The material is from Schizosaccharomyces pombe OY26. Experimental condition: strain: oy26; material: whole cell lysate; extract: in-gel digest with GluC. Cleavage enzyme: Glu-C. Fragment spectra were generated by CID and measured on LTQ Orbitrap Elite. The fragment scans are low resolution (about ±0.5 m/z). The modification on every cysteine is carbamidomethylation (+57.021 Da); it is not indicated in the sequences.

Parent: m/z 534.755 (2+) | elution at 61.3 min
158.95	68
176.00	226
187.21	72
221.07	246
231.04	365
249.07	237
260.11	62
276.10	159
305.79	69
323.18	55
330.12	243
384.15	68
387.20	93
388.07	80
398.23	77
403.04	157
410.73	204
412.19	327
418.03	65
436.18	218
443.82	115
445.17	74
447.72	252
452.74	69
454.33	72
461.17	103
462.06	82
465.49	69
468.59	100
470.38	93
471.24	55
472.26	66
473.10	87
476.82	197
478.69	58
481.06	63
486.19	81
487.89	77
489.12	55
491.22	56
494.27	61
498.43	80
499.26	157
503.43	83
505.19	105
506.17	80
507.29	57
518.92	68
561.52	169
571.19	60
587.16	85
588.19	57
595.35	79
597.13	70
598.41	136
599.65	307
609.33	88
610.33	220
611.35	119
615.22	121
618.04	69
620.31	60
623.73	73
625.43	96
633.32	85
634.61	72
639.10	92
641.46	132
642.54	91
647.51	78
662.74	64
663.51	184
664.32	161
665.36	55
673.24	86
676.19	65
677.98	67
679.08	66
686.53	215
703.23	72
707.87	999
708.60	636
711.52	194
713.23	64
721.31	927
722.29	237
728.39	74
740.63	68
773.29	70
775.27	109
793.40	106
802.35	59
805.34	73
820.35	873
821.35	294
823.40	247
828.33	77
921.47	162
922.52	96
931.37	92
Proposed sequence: FTVGEVCKE (near certain)
Modified residues: only the fixed ones
Chemical formula: C46H73N11O16S
Calculated monoisotopic mass: 1067.4957 Da
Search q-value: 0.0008
Order taken from the database: F1-T2, E5-V6, K8-E9
Marked peaks: a2+ = 221.07, b2-H2O+ = 231.04, b2+ = 249.07, y2+ = 276.10, b3-H2O+ = 330.12, b4-H2O+ = 387.20, y7++ = 410.73, y3+ = 436.18, y8++ or b8++ = 461.17, b6-H2O+ = 615.22, b6+ = 633.32, y5+ = 664.32, y5+ M+1 = 665.36, y6-H2O+ = 703.23, y6+ = 721.31, y6+ M+1 = 722.29, b7-H2O+ = 775.27, b7+ = 793.40, y7-H2O+ = 802.35, y7+ = 820.35, y7+ M+1 = 821.35, y8+ or b8+ = 921.47